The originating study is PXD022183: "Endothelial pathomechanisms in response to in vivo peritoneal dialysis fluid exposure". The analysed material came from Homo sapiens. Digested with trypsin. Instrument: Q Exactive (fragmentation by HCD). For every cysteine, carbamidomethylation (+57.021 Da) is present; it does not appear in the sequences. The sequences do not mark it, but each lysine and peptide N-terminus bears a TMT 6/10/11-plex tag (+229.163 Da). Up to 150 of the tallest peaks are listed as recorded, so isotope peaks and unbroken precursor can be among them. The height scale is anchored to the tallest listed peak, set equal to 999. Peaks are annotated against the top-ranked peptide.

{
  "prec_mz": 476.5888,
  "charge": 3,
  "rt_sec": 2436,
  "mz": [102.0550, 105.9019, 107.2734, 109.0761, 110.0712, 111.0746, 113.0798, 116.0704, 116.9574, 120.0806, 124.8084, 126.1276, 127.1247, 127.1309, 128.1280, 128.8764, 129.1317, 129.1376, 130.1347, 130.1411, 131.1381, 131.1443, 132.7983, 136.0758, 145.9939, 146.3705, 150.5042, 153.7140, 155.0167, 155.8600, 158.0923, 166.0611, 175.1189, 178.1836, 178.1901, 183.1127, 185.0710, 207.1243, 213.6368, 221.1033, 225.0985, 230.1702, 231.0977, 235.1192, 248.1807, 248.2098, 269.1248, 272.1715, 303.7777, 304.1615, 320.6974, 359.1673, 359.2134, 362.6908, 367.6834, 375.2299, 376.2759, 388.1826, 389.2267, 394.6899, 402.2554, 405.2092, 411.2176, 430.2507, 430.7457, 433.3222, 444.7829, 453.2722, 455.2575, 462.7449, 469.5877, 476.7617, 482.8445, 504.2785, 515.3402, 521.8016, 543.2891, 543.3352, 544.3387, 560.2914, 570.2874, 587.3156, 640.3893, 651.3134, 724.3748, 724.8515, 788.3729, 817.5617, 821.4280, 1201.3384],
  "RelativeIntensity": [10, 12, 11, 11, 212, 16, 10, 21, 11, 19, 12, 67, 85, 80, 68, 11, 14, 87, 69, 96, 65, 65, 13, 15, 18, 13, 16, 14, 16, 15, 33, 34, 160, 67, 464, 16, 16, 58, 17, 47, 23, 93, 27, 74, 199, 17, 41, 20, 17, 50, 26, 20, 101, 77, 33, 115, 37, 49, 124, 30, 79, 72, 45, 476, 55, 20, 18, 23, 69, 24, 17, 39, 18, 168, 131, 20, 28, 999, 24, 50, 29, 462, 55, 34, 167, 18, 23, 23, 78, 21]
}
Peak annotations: 175.12 -> y1 | 375.23 -> y3 | 543.34 -> y5 | 272.17 -> y5++ | 640.39 -> y6 | 320.70 -> y6++ | 455.26 -> y9++ | 359.21 -> b1 | 788.37 -> b5 | 158.09 -> y1-NH3 | 102.06 -> E immonium | 230.17 -> whole tag | 126.13 -> reporter | 127.12 -> reporter | 127.13 -> reporter | 128.13 -> reporter | 129.13 -> reporter | 129.14 -> reporter | 130.13 -> reporter | 130.14 -> reporter | 131.14 -> reporter | 131.14 -> reporter | 544.34 -> y5 isotope
Likeliest peptide: ECAPTPAPVTR (confidence 0.80); something unlisted (confidence 0.20)
Precursor neutral mass: 1426.745 Da